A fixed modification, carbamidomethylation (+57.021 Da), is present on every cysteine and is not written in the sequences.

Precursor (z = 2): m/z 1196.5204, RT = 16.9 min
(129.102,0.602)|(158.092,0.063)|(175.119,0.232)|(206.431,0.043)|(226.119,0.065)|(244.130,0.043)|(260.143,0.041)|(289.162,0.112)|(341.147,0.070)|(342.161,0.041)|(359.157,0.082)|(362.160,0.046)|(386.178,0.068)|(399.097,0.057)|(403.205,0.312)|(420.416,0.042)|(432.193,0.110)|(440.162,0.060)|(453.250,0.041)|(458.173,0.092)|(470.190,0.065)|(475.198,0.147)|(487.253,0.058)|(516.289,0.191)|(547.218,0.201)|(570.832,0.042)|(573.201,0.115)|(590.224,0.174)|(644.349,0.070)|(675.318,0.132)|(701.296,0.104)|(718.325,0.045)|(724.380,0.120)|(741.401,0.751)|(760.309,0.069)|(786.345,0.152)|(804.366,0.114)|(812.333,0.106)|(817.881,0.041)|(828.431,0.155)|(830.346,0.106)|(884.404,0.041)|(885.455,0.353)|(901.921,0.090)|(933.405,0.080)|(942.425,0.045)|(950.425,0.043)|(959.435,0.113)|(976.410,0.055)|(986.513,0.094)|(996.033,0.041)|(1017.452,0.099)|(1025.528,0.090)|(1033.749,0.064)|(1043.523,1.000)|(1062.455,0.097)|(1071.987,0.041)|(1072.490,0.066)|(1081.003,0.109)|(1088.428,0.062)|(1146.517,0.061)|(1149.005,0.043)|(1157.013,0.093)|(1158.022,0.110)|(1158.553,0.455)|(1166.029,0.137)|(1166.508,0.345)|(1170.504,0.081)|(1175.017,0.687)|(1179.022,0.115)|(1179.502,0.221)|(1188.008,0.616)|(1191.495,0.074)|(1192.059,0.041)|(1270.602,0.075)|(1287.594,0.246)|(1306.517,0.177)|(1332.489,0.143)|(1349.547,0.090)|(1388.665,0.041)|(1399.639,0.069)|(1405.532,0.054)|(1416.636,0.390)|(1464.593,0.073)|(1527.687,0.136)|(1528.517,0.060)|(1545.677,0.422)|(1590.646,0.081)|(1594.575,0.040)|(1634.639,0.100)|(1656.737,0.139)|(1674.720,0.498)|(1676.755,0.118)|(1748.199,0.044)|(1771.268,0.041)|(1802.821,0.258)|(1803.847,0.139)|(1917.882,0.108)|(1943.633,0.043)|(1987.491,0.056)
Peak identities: 158.092 -> y1-17 | 175.119 -> y1 | 226.119 -> internal PQ | 244.130 -> internal KD | 260.143 -> internal MK | 289.162 -> y2 | 342.161 -> b3-18 | 359.157 -> internal KDD | 386.178 -> y3-17 | 403.205 -> y3 | 453.250 -> internal PQLN | 458.173 -> b4-17 | 475.198 -> b4 | 487.253 -> internal KDDK | 516.289 -> y4 | 573.201 -> b5-17 | 590.224 -> b5 | 644.349 -> y5 | 701.296 -> b6-17 | 718.325 -> b6 | 724.380 -> y6-17 | 741.401 -> y6 | 828.431 -> y7 | 885.455 -> y8 | 901.921 -> y16^2 | 950.425 -> y17-18^2 | 959.435 -> y17^2 | 976.410 -> b8 | 986.513 -> y9 | 1043.523 -> y10 | 1071.987 -> y19-18^2 | 1072.490 -> y19-18^2 isotope | 1088.428 -> b9-17 | 1146.517 -> y20^2 | 1158.553 -> y11 | 1188.008 -> prec-17^2 | 1287.594 -> y12 | 1332.489 -> b11-17 | 1416.636 -> y13 | 1545.677 -> y14 | 1674.720 -> y15 | 1802.821 -> y16
Sequence: (+43.01)-GMKDDKEEEEDGTGSPQLNNR
ID confidence: almost certain, 99%
Mods: carbamylation on the N-terminus | Chemical formula: C93H150N30O42S | Error: +0.7 ppm | Share of listed intensity explained: 56% | Protein: Beta-arrestin-1 (ARRB1, P49407) | Protein's organism: Homo sapiens | Observed mass: 2391.026 Da

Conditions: Species of origin: Homo sapiens. Proteins were cut into peptides with trypsin. Fragmentation was carried out by HCD.